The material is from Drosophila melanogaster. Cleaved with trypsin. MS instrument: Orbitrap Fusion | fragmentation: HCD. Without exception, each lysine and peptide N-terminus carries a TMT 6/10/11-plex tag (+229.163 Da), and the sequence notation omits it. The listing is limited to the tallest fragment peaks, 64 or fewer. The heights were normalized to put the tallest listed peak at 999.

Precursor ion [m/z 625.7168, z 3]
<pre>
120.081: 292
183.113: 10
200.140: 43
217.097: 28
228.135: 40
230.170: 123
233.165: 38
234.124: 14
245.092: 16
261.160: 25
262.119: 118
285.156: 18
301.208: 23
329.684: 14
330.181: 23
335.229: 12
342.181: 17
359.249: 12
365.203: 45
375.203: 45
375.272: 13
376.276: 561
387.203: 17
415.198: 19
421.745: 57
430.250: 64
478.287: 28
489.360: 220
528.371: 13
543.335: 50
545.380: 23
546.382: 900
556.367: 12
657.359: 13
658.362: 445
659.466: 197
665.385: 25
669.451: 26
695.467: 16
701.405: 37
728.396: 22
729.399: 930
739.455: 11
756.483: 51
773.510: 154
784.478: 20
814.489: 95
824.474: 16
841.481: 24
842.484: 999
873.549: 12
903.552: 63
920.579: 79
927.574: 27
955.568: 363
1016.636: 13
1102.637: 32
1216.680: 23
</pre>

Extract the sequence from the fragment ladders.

With m/z 625.7168 and charge 3+, the precursor has a neutral mass of 1874.129 Da.

Reading from the C-terminal end, the y series starts at water plus a proton (19.018):
y1 376.276: +357.258 = K(+229.16)
y2 489.360: +113.084 = L/I
y3 546.382: +57.022 = G
y4 659.466: +113.084 = L/I
y5 773.510: +114.044 = N
y6 920.579: +147.069 = F
The whole peptide (MH+) lies 954.56 above the last y ion, matching an unassigned stretch

Start at 1.007 (a proton) and follow the b series from the N-terminus:
b1 301.208: +300.201 = A with the terminal +229.16
b2 430.250: +129.042 = E
b3 543.335: +113.085 = L/I
b4 658.362: +115.027 = D
b5 729.399: +71.037 = A
b6 842.484: +113.085 = L/I
b7 955.568: +113.084 = L/I
b8 1102.637: +147.069 = F
b9 1216.680: +114.043 = N

It matches AELDALLFNLGIK, which is 1874.128 Da by calculation. These steps cannot tell L from I.

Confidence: high
Matched peaks: 120.081 = imm. F | 200.140 = int(NL-CO) | 228.135 = int(NL) | 230.170 = whole tag | 233.165 = int(LF-CO) | 234.124 = int(FN-CO) | 261.160 = int(LF) | 262.119 = int(FN) | 285.156 = int(NLG) | 301.208 = b1 | 359.249 = y1-NH3 | 375.203 = int(LFN) | 376.276 = y1 | 430.250 = b2 | 489.360 = y2 | 528.371 = y3-H2O | 543.335 = b3 | 546.382 = y3 | 658.362 = b4 | 659.466 = y4 | 701.405 = a5 | 729.399 = b5 | 756.483 = y5-NH3 | 773.510 = y5 | 814.489 = a6 | 824.474 = b6-H2O | 842.484 = b6 | 903.552 = y6-NH3 | 920.579 = y6 | 927.574 = a7 | 955.568 = b7 | 1016.636 = y7-NH3 | 1102.637 = b8 | 1216.680 = b9